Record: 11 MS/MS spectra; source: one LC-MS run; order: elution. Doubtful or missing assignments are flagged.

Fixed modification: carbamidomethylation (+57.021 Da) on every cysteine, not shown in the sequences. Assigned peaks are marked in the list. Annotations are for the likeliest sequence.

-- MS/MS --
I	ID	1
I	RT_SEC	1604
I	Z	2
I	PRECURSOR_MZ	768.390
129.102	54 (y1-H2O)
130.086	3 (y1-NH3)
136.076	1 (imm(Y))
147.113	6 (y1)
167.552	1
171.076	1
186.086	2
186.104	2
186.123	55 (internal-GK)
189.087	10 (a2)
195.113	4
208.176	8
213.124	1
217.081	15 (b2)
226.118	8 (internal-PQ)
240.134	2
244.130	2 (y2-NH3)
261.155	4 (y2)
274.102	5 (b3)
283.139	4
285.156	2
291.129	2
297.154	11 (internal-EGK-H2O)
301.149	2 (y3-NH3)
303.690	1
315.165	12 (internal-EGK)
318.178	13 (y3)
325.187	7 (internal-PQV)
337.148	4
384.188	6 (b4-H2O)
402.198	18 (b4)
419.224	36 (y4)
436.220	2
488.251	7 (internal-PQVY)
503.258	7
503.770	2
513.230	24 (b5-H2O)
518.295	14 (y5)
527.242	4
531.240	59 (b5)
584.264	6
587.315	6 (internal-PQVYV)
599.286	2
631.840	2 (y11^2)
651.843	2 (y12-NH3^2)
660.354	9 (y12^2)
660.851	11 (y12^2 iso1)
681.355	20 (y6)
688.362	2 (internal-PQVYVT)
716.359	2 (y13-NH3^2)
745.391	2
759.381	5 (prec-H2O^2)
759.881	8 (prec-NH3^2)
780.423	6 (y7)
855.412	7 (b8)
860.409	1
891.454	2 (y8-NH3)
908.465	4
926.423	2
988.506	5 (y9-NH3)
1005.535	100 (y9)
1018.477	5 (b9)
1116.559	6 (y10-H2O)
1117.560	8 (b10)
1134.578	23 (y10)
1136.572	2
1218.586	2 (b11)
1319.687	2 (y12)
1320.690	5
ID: SEGKEPQVYVTGNK (0.99)
PTMs: none | Explained intensity: 89% | Bonds covered: 11 of 13 | Neutral mass: 1534.765 Da

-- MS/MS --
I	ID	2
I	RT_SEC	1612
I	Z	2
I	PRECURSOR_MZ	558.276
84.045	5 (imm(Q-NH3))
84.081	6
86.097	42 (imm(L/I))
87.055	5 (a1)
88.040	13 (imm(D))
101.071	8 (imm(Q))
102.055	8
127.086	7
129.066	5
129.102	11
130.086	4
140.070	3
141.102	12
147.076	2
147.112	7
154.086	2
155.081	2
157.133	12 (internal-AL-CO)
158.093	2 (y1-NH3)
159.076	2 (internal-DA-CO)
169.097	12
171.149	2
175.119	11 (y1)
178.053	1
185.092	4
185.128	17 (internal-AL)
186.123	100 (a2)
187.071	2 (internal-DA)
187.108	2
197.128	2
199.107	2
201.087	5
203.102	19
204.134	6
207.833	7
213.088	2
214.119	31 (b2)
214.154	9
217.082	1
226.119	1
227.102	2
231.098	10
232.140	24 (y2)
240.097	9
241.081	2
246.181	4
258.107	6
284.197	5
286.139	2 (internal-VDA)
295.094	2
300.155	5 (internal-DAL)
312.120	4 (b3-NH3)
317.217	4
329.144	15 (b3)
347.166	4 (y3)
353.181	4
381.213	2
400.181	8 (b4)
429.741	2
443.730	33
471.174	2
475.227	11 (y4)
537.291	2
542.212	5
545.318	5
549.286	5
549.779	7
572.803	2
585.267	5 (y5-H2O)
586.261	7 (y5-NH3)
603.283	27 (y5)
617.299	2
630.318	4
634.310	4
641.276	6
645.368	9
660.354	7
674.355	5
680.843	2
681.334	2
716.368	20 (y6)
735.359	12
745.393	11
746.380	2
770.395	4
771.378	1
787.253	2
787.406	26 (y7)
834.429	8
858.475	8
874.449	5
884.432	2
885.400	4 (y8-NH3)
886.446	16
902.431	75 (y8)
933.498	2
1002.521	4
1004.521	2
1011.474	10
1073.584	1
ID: NVDALQQDGR (0.99)
PTMs: none | Explained intensity: 56% | Bonds covered: 8 of 9 | Neutral mass: 1114.537 Da

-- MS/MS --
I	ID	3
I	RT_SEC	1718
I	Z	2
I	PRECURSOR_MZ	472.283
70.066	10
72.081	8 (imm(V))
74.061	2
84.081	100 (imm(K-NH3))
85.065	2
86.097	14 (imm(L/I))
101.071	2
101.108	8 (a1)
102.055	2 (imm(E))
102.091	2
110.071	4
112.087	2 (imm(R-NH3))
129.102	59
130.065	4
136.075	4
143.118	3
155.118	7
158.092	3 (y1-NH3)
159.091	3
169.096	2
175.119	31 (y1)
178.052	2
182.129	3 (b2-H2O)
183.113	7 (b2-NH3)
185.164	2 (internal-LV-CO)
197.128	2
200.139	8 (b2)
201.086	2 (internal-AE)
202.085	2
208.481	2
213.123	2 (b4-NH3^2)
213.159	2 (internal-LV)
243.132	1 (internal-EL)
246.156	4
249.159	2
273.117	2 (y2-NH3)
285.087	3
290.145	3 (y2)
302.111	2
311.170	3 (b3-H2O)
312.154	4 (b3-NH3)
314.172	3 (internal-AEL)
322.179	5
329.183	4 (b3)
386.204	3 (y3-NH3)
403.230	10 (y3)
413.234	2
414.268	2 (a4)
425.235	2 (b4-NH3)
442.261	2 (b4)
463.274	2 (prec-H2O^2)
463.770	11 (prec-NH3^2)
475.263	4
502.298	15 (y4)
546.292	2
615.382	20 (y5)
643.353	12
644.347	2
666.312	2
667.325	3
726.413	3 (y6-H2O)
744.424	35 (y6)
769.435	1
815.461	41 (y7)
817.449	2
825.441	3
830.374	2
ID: KAELVLDR (0.99)
PTMs: none | Explained intensity: 69% | Bonds covered: 7 of 7 | Neutral mass: 942.551 Da

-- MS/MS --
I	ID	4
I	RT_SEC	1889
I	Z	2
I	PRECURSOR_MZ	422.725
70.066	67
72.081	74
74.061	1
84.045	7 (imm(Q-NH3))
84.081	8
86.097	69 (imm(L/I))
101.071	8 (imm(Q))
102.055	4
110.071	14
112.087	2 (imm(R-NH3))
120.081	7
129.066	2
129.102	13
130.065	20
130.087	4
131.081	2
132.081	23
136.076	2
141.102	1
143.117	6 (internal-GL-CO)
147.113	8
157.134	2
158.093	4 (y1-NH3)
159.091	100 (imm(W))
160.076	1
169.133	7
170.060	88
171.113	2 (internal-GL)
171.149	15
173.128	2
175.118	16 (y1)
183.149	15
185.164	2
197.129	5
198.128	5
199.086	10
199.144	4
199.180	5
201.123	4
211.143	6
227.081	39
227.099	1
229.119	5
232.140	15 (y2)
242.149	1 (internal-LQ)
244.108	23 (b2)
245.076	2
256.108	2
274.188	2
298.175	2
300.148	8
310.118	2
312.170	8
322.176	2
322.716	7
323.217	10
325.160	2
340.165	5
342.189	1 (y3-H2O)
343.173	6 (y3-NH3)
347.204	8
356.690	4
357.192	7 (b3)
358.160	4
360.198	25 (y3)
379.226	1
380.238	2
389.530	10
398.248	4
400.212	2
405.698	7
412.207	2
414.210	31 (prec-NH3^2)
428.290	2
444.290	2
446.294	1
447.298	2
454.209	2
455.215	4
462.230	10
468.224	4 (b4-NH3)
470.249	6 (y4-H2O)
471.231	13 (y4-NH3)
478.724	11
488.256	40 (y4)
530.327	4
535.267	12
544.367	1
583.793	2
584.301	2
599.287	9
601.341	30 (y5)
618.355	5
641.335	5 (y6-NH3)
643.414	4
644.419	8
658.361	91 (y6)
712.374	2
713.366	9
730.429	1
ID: WGLQQGR (0.99)
PTMs: none | Explained intensity: 44% | Bonds covered: 6 of 6 | Neutral mass: 843.435 Da

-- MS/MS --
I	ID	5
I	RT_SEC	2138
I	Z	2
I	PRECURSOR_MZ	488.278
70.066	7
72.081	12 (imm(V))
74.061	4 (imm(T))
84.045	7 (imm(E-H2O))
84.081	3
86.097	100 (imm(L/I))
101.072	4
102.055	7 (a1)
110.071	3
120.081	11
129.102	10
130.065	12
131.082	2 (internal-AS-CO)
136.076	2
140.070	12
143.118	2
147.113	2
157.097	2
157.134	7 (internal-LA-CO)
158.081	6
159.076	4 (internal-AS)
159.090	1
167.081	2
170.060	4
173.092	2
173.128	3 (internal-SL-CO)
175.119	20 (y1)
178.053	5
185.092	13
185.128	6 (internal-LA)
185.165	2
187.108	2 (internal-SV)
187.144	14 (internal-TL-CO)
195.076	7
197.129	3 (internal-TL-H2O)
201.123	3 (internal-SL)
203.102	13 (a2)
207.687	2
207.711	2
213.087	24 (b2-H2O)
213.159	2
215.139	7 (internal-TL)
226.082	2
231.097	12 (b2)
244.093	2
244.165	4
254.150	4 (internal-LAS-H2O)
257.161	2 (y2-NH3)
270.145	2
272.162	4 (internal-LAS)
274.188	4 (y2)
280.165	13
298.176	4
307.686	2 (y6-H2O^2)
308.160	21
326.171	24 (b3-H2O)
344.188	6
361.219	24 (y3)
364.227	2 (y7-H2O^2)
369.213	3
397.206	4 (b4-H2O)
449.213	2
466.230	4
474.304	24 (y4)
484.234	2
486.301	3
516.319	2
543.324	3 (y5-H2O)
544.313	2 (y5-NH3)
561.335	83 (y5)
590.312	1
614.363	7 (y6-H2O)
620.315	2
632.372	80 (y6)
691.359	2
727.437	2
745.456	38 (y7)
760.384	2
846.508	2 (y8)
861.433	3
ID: ETLASLSVR (0.99)
PTMs: none | Explained intensity: 74% | Bonds covered: 8 of 8 | Neutral mass: 974.541 Da

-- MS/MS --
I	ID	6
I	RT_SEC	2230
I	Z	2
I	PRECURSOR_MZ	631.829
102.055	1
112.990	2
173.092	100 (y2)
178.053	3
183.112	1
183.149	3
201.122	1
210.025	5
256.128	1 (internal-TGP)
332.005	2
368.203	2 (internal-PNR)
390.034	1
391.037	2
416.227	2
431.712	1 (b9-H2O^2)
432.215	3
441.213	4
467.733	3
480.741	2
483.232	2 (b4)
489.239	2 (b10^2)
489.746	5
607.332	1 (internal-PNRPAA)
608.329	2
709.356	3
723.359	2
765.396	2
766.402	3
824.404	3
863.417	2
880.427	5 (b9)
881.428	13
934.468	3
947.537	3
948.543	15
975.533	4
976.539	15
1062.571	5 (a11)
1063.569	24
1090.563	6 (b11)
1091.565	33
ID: DPNRPAATGPLPG (0.90)
PTMs: none | Explained intensity: 43% | Bonds covered: 4 of 12 | Neutral mass: 1261.643 Da

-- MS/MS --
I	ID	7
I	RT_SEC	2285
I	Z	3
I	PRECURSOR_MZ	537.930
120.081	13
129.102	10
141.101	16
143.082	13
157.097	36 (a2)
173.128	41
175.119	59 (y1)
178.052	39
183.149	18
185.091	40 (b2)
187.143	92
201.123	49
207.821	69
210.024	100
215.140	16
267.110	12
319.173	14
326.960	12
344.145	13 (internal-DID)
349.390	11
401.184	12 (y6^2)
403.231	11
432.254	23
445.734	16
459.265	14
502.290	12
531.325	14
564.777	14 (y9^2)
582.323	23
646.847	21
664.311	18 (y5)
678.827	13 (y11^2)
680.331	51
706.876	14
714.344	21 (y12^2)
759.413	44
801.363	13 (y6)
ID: SPADIDLVHQVM(+15.99)DR (0.90)
PTMs: oxidation on M12 | Explained intensity: 24% | Bonds covered: 6 of 13 | Neutral mass: 1610.768 Da

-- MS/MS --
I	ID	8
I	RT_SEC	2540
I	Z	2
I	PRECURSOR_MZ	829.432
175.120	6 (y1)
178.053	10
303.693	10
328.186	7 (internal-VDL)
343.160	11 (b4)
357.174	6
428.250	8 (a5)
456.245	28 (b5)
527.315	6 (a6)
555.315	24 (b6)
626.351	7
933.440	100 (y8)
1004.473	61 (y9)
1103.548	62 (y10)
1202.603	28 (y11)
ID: AGVDLVVAPNASPYER (0.90)
PTMs: none | Explained intensity: 91% | Bonds covered: 6 of 15 | Neutral mass: 1656.849 Da

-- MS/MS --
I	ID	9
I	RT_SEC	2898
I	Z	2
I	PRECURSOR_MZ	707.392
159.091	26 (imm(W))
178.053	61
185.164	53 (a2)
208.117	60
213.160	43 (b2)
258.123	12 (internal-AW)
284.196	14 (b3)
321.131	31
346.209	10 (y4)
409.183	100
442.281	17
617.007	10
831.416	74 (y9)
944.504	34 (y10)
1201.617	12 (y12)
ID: IVAWIGEAVEAGAK (0.90)
PTMs: none | Explained intensity: 50% | Bonds covered: 5 of 13 | Neutral mass: 1412.769 Da

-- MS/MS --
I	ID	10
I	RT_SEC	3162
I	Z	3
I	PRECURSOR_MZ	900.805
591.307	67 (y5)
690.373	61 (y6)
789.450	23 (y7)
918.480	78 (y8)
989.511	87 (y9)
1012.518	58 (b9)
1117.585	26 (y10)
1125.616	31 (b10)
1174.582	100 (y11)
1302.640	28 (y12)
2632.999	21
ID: KAIEQLEEALTTAQGQAEVVSTEVR (0.90)
PTMs: none | Explained intensity: 96% | Bonds covered: 10 of 24 | Neutral mass: 2699.393 Da

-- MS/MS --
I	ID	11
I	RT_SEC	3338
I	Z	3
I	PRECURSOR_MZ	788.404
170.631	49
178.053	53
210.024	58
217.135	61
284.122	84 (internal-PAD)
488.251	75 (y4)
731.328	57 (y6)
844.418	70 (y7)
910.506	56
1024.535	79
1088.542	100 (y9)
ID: VLFNELLPADYPFINEPM(+15.99)PK (0.60) / anything else (0.40)
Neutral mass: 2362.190 Da

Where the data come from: The sample was prepared from Amycolatopsis mediterranei S699. Recorded for this sample: material: cells. Cleavage enzyme: trypsin. The instrument used was Q Exactive.